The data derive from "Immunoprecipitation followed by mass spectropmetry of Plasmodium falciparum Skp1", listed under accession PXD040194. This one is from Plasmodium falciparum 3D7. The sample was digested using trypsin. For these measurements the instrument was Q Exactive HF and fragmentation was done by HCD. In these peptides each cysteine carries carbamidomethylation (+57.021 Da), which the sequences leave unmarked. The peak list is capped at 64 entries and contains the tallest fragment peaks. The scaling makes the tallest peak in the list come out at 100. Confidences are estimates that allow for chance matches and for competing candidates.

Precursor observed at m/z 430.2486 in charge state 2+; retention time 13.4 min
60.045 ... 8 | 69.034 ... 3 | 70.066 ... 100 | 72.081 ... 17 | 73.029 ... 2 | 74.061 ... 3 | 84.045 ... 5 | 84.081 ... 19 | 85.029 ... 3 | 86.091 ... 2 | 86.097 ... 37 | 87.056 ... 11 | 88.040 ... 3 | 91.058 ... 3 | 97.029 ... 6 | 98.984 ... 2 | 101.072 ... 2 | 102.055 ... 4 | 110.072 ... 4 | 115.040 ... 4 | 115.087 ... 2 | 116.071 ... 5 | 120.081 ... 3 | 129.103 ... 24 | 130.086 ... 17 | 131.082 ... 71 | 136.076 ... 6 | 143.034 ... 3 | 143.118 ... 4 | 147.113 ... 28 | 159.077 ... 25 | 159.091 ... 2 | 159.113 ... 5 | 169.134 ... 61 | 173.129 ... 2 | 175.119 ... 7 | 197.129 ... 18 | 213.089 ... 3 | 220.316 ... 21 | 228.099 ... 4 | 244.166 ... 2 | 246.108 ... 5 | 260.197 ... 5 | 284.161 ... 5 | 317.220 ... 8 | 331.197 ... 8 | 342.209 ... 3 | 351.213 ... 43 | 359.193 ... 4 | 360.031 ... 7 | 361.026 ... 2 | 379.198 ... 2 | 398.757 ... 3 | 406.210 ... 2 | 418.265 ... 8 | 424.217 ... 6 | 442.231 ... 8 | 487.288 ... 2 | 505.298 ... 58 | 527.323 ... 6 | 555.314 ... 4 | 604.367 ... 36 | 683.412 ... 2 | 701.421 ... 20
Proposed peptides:
1. SAPVSTGIK	99%
Modified residues: none | Formula: C37H66N10O13 | Calculated mass: 858.4811 Da | Error: +1.8 ppm | Bonds covered: 7 of 8 | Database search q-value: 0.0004 | Organism: Plasmodium falciparum | Measured neutral mass: 858.483 Da | Stretches of unproven order: S1-A2
Ions assigned: [(60.045, "a1"), (70.066, "immonium P"), (72.081, "immonium V"), (74.061, "immonium T"), (84.081, "immonium K-NH3"), (86.097, "immonium L/I"), (129.103, "y1-H2O"), (130.086, "y1-NH3"), (131.082, "a2"), (147.113, "y1"), (159.077, "b2"), (169.134, "internal PV-CO"), (197.129, "internal PV"), (228.099, "internal STG-H2O"), (246.108, "internal STG"), (260.197, "y2"), (284.161, "internal PVS"), (317.220, "y3"), (342.209, "y7-H2O 2+"), (351.213, "y7 2+"), (359.193, "internal STGI"), (418.265, "y4"), (424.217, "b5-H2O"), (442.231, "b5"), (487.288, "y5-H2O"), (505.298, "y5"), (555.314, "internal PVSTGI"), (604.367, "y6"), (683.412, "y7-H2O"), (701.421, "y7")]